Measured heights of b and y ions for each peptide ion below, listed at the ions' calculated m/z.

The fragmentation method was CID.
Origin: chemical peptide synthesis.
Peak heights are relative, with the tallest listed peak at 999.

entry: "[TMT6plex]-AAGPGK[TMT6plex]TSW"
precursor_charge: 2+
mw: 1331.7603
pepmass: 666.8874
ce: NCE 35
x: [564.843, 961.530, 1032.568, 904.509, 301.207, 470.803, 372.244, 521.326, 429.266, 452.758, 750.435, 807.456, 583.340, 481.269, 516.787, 526.319, 940.598, 292.129, 1041.646]
I: [999, 959, 859, 659, 629, 619, 579, 559, 450, 120, 100, 100, 60, 30, 30, 30, 30, 10, 10]
annotation: ["b_8^2", "y_7", "y_8", "y_6", "b_1", "b_6^2", "b_2", "b_7^2", "b_3", "y_6^2", "y_4", "y_5", "b_5", "y_7^2", "y_8^2", "b_4", "b_6", "y_2", "b_7"]

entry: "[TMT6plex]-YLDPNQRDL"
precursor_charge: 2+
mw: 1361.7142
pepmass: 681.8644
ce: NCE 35
x: [621.345, 742.384, 616.317, 393.234, 506.318, 558.804, 857.411, 970.495, 645.331, 832.440]
I: [999, 869, 60, 40, 40, 20, 20, 20, 10, 10]
annotation: ["b_3", "y_6", "b_8^2", "b_1", "b_2", "b_7^2", "y_7", "y_8", "y_5", "b_5"]

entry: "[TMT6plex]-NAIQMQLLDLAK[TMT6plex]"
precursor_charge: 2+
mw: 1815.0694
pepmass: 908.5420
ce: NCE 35
x: [376.276, 560.397, 1256.687, 656.393, 788.508, 1440.808, 528.334, 1029.651, 1160.691, 1028.576, 1288.750, 415.250, 675.424, 787.433, 915.492, 1141.660, 344.213, 447.313, 1369.771, 1401.834, 1472.871, 901.592, 515.329, 701.420, 451.300]
I: [999, 869, 789, 500, 500, 410, 400, 380, 380, 370, 360, 330, 330, 280, 280, 260, 230, 200, 180, 160, 110, 80, 20, 20, 10]
annotation: ["y_1", "y_3", "b_9", "b_4", "y_5", "b_11", "b_3", "y_7", "y_8", "b_7", "y_9", "b_2", "y_4", "b_5", "b_6", "b_8", "b_1", "y_2", "b_10", "y_10", "y_11", "y_6", "y_7^2", "y_10^2", "y_6^2"]

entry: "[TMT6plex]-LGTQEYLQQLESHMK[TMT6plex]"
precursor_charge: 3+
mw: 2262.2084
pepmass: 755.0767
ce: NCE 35
x: [376.276, 731.407, 507.316, 921.488, 860.450, 644.375, 1034.572, 944.477, 878.957, 960.988, 973.534, 343.254, 758.425, 1162.631, 322.691, 487.271, 366.207, 629.382, 671.871, 1101.592, 1290.689, 1532.816, 501.323, 615.329, 1619.848, 400.276, 430.729, 817.924, 881.953, 932.477, 551.300, 1229.651, 1403.773, 254.162, 1505.798]
I: [999, 855, 821, 666, 644, 633, 522, 511, 377, 333, 289, 255, 255, 233, 211, 200, 189, 189, 166, 166, 144, 144, 133, 100, 100, 89, 89, 78, 78, 67, 44, 44, 44, 11, 11]
annotation: ["y_1", "y_4", "y_2", "b_6", "y_5", "y_3", "b_7", "b_14^2", "b_13^2", "y_14^2", "y_6", "b_1", "b_5", "b_8", "y_3^2", "y_6^2", "y_4^2", "b_4", "y_9^2", "y_7", "b_9", "b_11", "b_3", "y_8^2", "b_12", "b_2", "y_5^2", "y_11^2", "y_12^2", "y_13^2", "y_7^2", "y_8", "b_10", "y_2^2", "y_10"]

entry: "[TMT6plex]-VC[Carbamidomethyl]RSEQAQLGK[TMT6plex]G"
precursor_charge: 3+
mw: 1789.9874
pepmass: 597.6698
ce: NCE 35
x: [490.319, 431.226, 603.403, 731.461, 530.774, 651.870, 495.255, 732.402, 802.498, 433.297, 930.557, 489.269, 679.856, 323.189, 329.239, 366.234, 1060.541, 1188.599, 530.303, 573.819, 302.205, 645.370, 861.445, 989.504, 1059.600, 1146.632, 1301.683, 401.753, 465.782]
I: [999, 451, 451, 419, 403, 403, 274, 226, 193, 177, 177, 145, 129, 97, 97, 97, 81, 81, 64, 64, 48, 48, 48, 48, 48, 48, 32, 16, 16]
annotation: ["y_3", "b_5^2", "y_4", "y_5", "b_7^2", "y_10^2", "b_6^2", "b_4", "y_6", "y_2", "y_7", "b_2", "b_10^2", "b_3^2", "b_1", "y_5^2", "b_7", "b_8", "y_8^2", "y_9^2", "y_4^2", "b_3", "b_5", "b_6", "y_8", "y_9", "b_9", "y_6^2", "y_7^2"]

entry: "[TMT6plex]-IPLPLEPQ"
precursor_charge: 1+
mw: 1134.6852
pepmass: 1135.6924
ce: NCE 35
x: [892.570, 793.445, 553.391, 583.309, 763.528, 343.254, 989.623, 440.307]
I: [999, 320, 220, 160, 120, 50, 30, 20]
annotation: ["b_6", "y_7", "b_3", "y_5", "b_5", "b_1", "b_7", "b_2"]

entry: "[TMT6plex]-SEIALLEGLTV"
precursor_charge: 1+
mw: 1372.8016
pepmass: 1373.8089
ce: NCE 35
x: [1155.682, 1042.598, 985.577, 1256.730, 856.534, 743.450, 630.366, 559.329, 446.245, 744.450, 631.366]
I: [999, 719, 709, 629, 509, 480, 270, 150, 80, 20, 10]
annotation: ["b_9", "b_8", "b_7", "b_10", "b_6", "b_5", "b_4", "b_3", "b_2", "y_7", "y_6"]

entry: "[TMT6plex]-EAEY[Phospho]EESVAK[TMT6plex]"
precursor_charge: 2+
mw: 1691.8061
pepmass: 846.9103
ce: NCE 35
x: [1334.608, 1317.545, 447.313, 633.413, 1060.407, 376.276, 559.292, 359.213, 1134.528, 762.456, 931.365, 546.381, 891.498, 430.250, 802.322, 1246.508, 1147.439, 1263.571, 632.289, 446.253, 667.808]
I: [999, 929, 909, 879, 869, 689, 639, 599, 589, 509, 500, 370, 360, 350, 350, 310, 180, 160, 90, 70, 10]
annotation: ["y_9", "b_9", "y_2", "y_4", "b_6", "y_1", "b_3", "b_1", "y_7", "y_5", "b_5", "y_3", "y_6", "b_2", "b_4", "b_8", "b_7", "y_8", "y_8^2", "y_6^2", "y_9^2"]

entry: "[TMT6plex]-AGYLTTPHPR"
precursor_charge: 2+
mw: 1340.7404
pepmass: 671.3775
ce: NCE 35
x: [1070.583, 836.472, 521.292, 1041.548, 506.283, 634.376, 708.379, 821.463, 535.795, 735.424, 607.331, 272.172, 301.207, 984.526, 358.229, 1167.636, 584.322, 409.231, 933.524]
I: [999, 960, 884, 845, 730, 692, 692, 653, 500, 461, 423, 384, 384, 269, 230, 230, 192, 115, 38]
annotation: ["b_8", "b_6", "b_3", "y_9", "y_4", "b_4", "y_6", "y_7", "b_8^2", "b_5", "y_5", "y_2", "b_1", "y_8", "b_2", "b_9", "b_9^2", "y_3", "b_7"]

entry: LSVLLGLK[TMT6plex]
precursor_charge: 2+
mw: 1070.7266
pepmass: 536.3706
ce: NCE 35
x: [546.381, 376.276, 526.360, 696.465, 489.360, 659.465, 386.778, 583.381, 413.276, 436.313, 479.829, 300.192, 772.549, 330.236, 958.650]
I: [999, 679, 490, 270, 250, 250, 160, 160, 150, 150, 80, 50, 30, 10, 10]
annotation: ["y_3", "y_1", "b_5", "b_7", "y_2", "y_4", "y_5^2", "b_6", "b_4", "y_6^2", "y_7^2", "b_3", "y_5", "y_4^2", "y_7"]

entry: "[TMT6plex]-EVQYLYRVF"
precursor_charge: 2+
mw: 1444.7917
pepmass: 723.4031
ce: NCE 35
x: [591.329, 640.864, 862.487, 749.403, 1087.594, 586.340, 359.213, 988.525, 1025.551, 860.466, 458.281, 584.319, 697.403, 421.256, 430.737, 265.155]
I: [999, 500, 330, 220, 180, 170, 140, 100, 100, 90, 80, 80, 60, 30, 30, 10]
annotation: ["b_7^2", "b_8^2", "b_5", "b_4", "y_8", "b_3", "b_1", "y_7", "b_6", "y_6", "b_2", "y_4", "y_5", "y_3", "y_6^2", "y_2"]

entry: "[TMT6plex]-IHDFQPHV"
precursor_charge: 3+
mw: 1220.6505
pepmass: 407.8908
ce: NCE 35
x: [298.174, 240.660, 552.793, 352.198, 480.313, 371.708, 435.737, 343.254, 742.409, 627.325, 595.340, 255.145, 484.264, 870.467, 314.166, 440.209, 118.086]
I: [999, 526, 526, 513, 500, 459, 459, 364, 297, 270, 189, 148, 135, 121, 67, 54, 13]
annotation: ["b_3^2", "b_2^2", "b_7^2", "y_3", "b_2", "b_4^2", "b_5^2", "b_1", "b_4", "y_5", "b_3", "y_2", "b_6^2", "b_5", "y_5^2", "y_7^2", "y_1"]

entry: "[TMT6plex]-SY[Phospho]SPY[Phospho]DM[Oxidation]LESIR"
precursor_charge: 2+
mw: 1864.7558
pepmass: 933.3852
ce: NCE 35
x: [1102.373, 764.397, 879.424, 647.264, 560.232, 1219.506, 375.235, 1491.535, 1306.538, 617.362, 504.278, 987.346, 744.317, 775.288, 561.730, 1249.409, 317.202, 1122.454, 1362.493, 1691.651, 653.773, 1549.568, 288.203, 610.257, 1578.567, 440.216]
I: [999, 649, 609, 569, 490, 430, 390, 380, 340, 290, 270, 240, 170, 160, 140, 140, 130, 110, 100, 100, 80, 80, 60, 50, 30, 20]
annotation: ["b_6", "y_6", "y_7", "b_3", "b_2", "y_9", "y_3", "b_9", "y_10", "y_5", "y_4", "b_5", "b_4", "y_11^2", "y_8^2", "b_7", "b_1", "y_8", "b_8", "b_11", "y_10^2", "y_11", "y_2", "y_9^2", "b_10", "y_7^2"]

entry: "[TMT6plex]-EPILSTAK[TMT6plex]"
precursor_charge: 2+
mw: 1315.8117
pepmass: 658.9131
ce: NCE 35
x: [958.613, 359.213, 635.393, 748.477, 376.276, 682.434, 569.350, 548.361, 447.313, 941.551, 769.466, 456.266, 479.810, 861.561, 870.513]
I: [999, 609, 270, 170, 140, 140, 130, 110, 90, 70, 50, 40, 40, 30, 30]
annotation: ["y_7", "b_1", "y_4", "y_5", "y_1", "b_4", "b_3", "y_3", "y_2", "b_7", "b_5", "b_2", "y_7^2", "y_6", "b_6"]